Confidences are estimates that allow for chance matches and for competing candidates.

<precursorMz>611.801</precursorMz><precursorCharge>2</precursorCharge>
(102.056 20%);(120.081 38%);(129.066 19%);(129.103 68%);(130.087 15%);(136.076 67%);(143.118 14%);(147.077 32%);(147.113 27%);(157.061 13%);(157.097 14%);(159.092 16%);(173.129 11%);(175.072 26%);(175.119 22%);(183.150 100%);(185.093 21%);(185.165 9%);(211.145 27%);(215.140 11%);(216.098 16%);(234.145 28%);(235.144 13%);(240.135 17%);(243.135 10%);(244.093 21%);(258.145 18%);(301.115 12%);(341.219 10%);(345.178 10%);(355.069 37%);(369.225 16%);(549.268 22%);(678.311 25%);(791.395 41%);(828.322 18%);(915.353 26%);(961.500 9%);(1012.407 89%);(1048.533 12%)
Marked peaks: no assignments
Top candidate: unidentified
Observed mass: 1221.587 Da

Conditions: The sample material stems from Mus musculus. Enzyme used for proteolysis: trypsin. Instrument of acquisition: Q Exactive HF. Fragments with a clear isotope pattern were recalculated as singly charged ions.